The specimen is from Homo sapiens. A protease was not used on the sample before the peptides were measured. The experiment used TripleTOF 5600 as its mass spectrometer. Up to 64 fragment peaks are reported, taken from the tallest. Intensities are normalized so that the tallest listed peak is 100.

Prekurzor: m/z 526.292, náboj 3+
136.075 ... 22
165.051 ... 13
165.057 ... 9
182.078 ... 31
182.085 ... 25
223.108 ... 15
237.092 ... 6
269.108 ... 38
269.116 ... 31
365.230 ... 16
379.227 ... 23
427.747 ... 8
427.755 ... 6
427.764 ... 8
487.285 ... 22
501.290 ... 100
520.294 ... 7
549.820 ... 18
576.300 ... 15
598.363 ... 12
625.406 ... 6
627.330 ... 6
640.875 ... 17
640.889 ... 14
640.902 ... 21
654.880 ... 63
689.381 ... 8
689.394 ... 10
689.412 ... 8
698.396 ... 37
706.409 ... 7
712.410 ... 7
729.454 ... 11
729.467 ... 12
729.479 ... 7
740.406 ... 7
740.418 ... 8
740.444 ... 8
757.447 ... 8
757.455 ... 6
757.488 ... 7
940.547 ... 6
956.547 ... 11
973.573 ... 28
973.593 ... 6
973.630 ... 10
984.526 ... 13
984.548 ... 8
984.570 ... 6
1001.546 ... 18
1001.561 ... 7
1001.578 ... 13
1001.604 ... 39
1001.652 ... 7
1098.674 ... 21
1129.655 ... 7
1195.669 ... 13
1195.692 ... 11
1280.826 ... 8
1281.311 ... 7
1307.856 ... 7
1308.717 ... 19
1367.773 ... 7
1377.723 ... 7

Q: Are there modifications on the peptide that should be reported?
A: None.

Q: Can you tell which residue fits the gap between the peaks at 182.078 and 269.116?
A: The interval measures 87.038 and matches serine (S), residue mass 87.032.

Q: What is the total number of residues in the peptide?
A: A total of 13 residues.

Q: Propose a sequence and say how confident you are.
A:
1. RRFSPIPFPPLSY: 0.99

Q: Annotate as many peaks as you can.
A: [(182.08, "y1"), (269.12, "y2"), (576.30, "y5"), (757.45, "b6"), (379.23, "b6(2+)"), (427.76, "b7(2+)"), (1001.56, "b8"), (501.29, "b8(2+)"), (549.82, "b9(2+)"), (1195.67, "b10"), (1308.72, "b11"), (654.88, "b11(2+)"), (698.40, "b12(2+)"), (627.33, "b5-17"), (740.42, "b6-17"), (984.55, "b8-17"), (689.39, "b12-18(2+)"), (729.45, "a6"), (973.57, "a8"), (520.29, "p-18(3+)"), (136.08, "imm(Y)")]

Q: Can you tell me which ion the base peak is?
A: m/z: 501.290 | Ion: b8(2+) | Description: the first 8 residues (RRFSPIPF), charge 2+

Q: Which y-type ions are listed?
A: y1, y2 and y5.

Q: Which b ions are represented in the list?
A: b6, b7, b8, b9, b10, b11 and b12.